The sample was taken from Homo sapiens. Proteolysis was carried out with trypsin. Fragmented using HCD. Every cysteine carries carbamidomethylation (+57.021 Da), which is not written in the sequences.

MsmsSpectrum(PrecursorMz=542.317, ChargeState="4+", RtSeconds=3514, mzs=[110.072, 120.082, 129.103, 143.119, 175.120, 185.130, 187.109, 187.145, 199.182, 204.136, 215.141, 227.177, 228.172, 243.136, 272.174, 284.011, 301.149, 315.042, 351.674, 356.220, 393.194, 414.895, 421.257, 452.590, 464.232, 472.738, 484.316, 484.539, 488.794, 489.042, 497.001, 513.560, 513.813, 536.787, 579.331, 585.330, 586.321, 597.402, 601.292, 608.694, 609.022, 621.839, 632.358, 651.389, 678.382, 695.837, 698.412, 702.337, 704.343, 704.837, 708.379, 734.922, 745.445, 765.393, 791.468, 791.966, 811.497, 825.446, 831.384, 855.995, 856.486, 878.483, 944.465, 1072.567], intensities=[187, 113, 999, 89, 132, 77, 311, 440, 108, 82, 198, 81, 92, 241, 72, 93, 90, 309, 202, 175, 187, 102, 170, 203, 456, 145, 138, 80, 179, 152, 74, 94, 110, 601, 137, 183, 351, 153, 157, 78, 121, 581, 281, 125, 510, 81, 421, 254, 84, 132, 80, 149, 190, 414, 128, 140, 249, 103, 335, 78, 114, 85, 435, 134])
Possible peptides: {"DVKIELILAVKLETHASMR": 0.99}
Modifications: none
Cleavages seen: 17 of 18
From protein: Ran-binding protein 6 (RANBP6, O60518)
Protein positions: 96-114
Species: Homo sapiens
Residues whose order the peaks leave open: S17-M18
Peak assignments: immonium H at 110.07, y1 at 175.12, int. LA at 185.13, a2 at 187.11, int. LI-CO at 199.18, int. IE-CO at 215.14, int. LI at 227.18, int. VK at 228.17, int. IE at 243.14, y5++ at 301.15, y6++ at 351.67, int. IEL at 356.22, y3 at 393.19, y11+++ at 414.90, y12+++ at 452.59, y4 at 464.23, y8++ at 472.74, int. KIEL at 484.32, y17++++ at 488.79, y17++++ iso1 at 489.04, y18++++ at 513.56, y18++++ iso1 at 513.81, y9++ at 536.79, b5 at 585.33, y10++ at 586.32, y5 at 601.29, y16+++ at 608.69, y16+++ iso1 at 609.02, y11++ at 621.84, y17+++ at 651.39, y12++ at 678.38, b6 at 698.41, y6 at 702.34, y13++ at 734.92, y14++ at 791.47, y14++ iso1 at 791.97, b7 at 811.50, y7 at 831.38, y15++ at 856.00, y8 at 944.47, y9 at 1072.57